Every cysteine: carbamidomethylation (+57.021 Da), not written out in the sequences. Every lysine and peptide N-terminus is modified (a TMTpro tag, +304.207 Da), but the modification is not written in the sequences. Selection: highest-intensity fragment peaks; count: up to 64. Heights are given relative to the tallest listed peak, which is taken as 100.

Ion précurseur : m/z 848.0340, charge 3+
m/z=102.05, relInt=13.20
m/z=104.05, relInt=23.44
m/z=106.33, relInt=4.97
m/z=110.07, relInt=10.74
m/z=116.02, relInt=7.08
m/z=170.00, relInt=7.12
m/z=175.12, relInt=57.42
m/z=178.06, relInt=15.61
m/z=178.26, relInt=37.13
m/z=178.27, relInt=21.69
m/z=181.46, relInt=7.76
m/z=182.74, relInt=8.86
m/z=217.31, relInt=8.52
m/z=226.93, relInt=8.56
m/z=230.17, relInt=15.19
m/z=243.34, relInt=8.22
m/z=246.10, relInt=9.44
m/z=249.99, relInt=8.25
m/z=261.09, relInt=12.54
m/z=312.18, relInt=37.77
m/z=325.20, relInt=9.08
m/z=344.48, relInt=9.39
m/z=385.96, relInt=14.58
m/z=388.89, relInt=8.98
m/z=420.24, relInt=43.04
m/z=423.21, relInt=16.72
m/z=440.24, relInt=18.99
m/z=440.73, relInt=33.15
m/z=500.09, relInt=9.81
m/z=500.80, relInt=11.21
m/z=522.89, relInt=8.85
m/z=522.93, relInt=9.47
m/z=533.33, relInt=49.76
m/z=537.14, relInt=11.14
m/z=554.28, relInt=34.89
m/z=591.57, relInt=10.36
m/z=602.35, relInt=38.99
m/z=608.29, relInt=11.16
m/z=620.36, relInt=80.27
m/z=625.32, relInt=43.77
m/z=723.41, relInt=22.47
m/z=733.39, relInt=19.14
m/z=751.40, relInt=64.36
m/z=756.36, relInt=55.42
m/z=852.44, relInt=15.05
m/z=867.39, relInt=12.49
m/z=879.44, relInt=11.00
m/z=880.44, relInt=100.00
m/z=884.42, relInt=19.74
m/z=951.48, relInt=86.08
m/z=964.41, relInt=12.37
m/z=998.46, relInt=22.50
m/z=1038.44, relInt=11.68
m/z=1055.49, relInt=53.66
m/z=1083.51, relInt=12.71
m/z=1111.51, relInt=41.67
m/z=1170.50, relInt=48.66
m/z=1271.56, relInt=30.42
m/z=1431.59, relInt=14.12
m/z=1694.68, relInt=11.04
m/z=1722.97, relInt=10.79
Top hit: DISMEACCTDGNQMANQHR (99%)
Modifications: only the fixed ones; Precursor error: +0.5 ppm; Intensity explained: 74%; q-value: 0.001; Organism: Mus musculus; Measured neutral mass: 2541.080 Da; Termini: one end was not made by the enzyme; Residues whose order the peaks leave open: none
Peaks accounted for:
m/z 102.05: imm. E
m/z 104.05: imm. M
m/z 110.07: imm. H
m/z 175.12: y1
m/z 261.09: int ME
m/z 312.18: y2
m/z 420.24: b1
m/z 423.21: y3-NH3
m/z 440.24: y3
m/z 533.33: b2
m/z 537.14: int CCTD
m/z 554.28: y4
m/z 602.35: b3-H2O
m/z 608.29: y5-NH3
m/z 620.36: b3
m/z 625.32: y5
m/z 723.41: a4
m/z 733.39: b4-H2O
m/z 751.40: b4
m/z 756.36: y6
m/z 867.39: y7-NH3
m/z 880.44: b5
m/z 884.42: y7
m/z 951.48: b6
m/z 998.46: y8
m/z 1055.49: y9
m/z 1111.51: b7
m/z 1170.50: y10
m/z 1271.56: b8
m/z 1431.59: y12

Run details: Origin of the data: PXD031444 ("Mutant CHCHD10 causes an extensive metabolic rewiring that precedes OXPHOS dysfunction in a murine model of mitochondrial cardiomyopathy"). organism=Mus musculus. Protease for the digest: trypsin. Acquisition: HCD on Orbitrap Fusion Lumos.